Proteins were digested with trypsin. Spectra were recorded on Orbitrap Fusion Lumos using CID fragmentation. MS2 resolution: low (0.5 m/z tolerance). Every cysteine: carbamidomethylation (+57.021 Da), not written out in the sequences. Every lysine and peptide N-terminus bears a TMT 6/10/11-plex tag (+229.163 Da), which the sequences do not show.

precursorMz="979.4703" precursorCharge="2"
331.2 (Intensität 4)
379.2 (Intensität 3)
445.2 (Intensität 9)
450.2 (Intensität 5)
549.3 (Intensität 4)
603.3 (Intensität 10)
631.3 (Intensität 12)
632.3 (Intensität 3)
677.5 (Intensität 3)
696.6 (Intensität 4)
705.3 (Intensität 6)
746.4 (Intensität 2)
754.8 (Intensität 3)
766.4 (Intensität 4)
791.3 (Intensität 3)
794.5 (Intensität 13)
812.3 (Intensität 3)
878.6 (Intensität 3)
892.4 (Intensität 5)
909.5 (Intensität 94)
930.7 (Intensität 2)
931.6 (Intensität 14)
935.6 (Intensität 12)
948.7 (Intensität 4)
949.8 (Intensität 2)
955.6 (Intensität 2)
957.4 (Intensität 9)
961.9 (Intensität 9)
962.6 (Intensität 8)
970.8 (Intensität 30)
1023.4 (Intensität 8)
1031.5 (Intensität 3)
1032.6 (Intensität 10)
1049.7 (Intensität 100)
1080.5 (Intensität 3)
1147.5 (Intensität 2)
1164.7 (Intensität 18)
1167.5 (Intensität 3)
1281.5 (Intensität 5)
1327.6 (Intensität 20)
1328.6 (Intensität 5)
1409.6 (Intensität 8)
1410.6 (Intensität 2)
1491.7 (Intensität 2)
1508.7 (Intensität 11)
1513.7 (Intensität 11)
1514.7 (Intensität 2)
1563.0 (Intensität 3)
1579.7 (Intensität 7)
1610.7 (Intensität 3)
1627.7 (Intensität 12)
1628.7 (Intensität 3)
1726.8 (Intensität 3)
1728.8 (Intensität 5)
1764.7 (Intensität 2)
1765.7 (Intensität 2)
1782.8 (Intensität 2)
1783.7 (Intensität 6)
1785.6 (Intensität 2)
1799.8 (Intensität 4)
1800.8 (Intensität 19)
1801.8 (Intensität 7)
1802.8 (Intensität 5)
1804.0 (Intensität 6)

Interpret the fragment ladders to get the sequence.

Precursor record: m/z 979.4703 | charge 2+ | neutral mass 1956.926 Da.

Start at 19.018 (water plus a proton) and follow the y series from the C-terminus:
y? 379.2: +360.2 = residues not identified by this step
y? 450.2: +71.0 = A
y? 549.3: +99.1 = V
y? 677.5: +128.2 = Q
y? 791.3: +113.8 = N
y? 935.6: +144.3 = possibly G + S (order not shown)
y? 1049.7: +114.1 = N
y? 1164.7: +115.0 = D
y? 1327.6: +162.9 = Y
y? 1513.7: +186.1 = W
y? 1627.7: +114.0 = N
How far from the last y ion to MH+? 330.2 = T with the terminal +229.16

b ions, from the N-terminus, starting at a proton (1.007):
b1 331.2: +330.2 = T with the terminal +229.16
b2 445.2: +114.0 = N
b3 631.3: +186.1 = W
b4 794.5: +163.2 = Y
b5 909.5: +115.0 = D
b6 1023.4: +113.9 = N
b7 1080.5: +57.1 = G
b8 1167.5: +87.0 = S
b9 1281.5: +114.0 = N
b10 1409.6: +128.1 = Q
b11 1508.7: +99.1 = V
b12 1579.7: +71.0 = A
b13 1726.8: +147.1 = F
b14 1783.7: +56.9 = G
Beyond the last b ion, up to the whole peptide (MH+, less water): 156.2 = R

The matched peptide reads TNWYDNGSNQVAFGR and has a calculated mass of 1956.928 Da.

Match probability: 99%
Identified fragments:
b(1): 331.2
y(3): 379.2
b(2): 445.2
y(4): 450.2
y(5): 549.3
a(3): 603.3
b(3): 631.3
b(3) 13C: 632.3
y(6): 677.5
a(4): 766.4
y(7): 791.3
b(4): 794.5
b(5)-NH3: 892.4
b(5): 909.5
y(9): 935.6
prec-H2O++: 970.8
b(6): 1023.4
y(10)-H2O: 1031.5
y(10): 1049.7
b(7): 1080.5
y(11)-NH3: 1147.5
y(11): 1164.7
b(8): 1167.5
b(9): 1281.5
y(12): 1327.6
y(12) 13C: 1328.6
b(10): 1409.6
b(10) 13C: 1410.6
b(11)-NH3: 1491.7
b(11): 1508.7
y(13): 1513.7
y(13) 13C: 1514.7
b(12): 1579.7
y(14)-NH3: 1610.7
y(14): 1627.7
y(14) 13C: 1628.7
b(13): 1726.8
b(14)-H2O: 1765.7
b(14): 1783.7